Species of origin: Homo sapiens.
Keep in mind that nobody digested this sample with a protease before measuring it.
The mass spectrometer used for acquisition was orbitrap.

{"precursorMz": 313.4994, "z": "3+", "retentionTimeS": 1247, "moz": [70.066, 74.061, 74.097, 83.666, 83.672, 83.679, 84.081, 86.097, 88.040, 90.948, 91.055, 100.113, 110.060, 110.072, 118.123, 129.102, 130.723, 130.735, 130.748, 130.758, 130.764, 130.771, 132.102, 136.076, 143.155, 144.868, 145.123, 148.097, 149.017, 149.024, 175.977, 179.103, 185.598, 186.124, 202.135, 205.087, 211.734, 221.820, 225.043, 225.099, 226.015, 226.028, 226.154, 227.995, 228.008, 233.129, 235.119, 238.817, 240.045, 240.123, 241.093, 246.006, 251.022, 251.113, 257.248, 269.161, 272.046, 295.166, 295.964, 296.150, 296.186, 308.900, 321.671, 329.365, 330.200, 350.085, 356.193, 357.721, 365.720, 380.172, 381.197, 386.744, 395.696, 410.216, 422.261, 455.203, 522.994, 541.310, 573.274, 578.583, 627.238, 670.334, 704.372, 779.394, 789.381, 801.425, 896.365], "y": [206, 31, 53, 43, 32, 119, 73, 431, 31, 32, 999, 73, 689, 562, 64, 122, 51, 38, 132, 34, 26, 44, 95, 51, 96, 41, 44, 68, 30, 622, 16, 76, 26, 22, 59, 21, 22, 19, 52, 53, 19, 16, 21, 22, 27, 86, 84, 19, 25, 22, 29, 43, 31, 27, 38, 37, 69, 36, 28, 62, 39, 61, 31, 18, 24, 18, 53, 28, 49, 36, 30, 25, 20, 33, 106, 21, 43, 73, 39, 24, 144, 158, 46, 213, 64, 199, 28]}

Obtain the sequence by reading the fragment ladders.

A neutral mass of 937.476 Da follows from the precursor at m/z 313.4994 with charge 3+.

Here is the y series, read from the C-terminus and starting from water plus a proton (19.018):
y1 132.102: +113.084 = L/I
y2 269.161: +137.059 = H
y3 356.193: +87.032 = S
y5 541.310: +185.117 = a gap that fits G + K (order open)
y6 704.372: +163.062 = Y
y7 801.425: +97.053 = P
The whole peptide (MH+) lies 137.06 above the last y ion, matching H

In the b series, reading runs from the N-terminus and begins at a proton (1.007):
b2 235.119: +234.112 = a gap that fits A + Y, or F + S, or H + P (order open)
b4 455.203: +220.084 = a gap that fits G + Y (order open)
b6 670.334: +215.131 = a gap that fits K + S (order open)
Between the last b ion and the whole peptide (MH+ - H2O): 250.14 = a gap that fits H + L/I (order open)

Joining the ladders at b 455.203 and y 541.310: 57.02 = G
Joining the ladders at b 455.203 and y 356.193: 128.09 = K

The peptide comes out as HPYGKSHL, calculated mass 937.477 Da. The ladders do not distinguish L from I.

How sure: near certain
Fragment matches: 70.066 = imm P, 84.081 = imm K-17, 86.097 = imm L/I, 110.072 = imm H, 132.102 = y1, 136.076 = imm Y, 235.119 = b2, 269.161 = y2, 356.193 = y3, 380.172 = b3-18, 410.216 = int GKSH, 455.203 = b4, 541.310 = y5, 670.334 = b6, 704.372 = y6, 789.381 = b7-18, 801.425 = y7